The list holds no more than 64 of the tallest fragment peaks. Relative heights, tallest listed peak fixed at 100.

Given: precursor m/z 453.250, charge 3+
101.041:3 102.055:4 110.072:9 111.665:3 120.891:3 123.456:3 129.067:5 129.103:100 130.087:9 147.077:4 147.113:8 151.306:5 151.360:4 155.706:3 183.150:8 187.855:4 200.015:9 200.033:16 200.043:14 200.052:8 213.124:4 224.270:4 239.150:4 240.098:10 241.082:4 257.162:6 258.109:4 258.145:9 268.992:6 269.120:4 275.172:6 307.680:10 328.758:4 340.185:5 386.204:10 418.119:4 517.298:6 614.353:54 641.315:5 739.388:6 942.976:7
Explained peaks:
102.055 immonium E
129.103 y1-H2O
130.087 y1-NH3
147.113 y1
257.162 y2-H2O
258.145 b2
275.172 y2
307.680 y5(2+)
340.185 int(PLE)
386.204 b3
517.298 y4
614.353 y5
Interpretation: KEQETKPLEQK
Posterior probability: 99%
PTMs: none
Calculated mass: 1356.7249 Da
Share of listed intensity explained: 58%
Bond coverage: 6 of 10
Observed mass: 1356.728 Da
Stretches of unproven order: K1-E2, E4-K6, L8-E9

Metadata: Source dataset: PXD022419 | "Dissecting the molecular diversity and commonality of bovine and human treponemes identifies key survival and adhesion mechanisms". Recorded for this sample: organism: Treponema phagedenis; material: cell pellet. The peptides come from proteins digested with trypsin. Acquired on Q Exactive.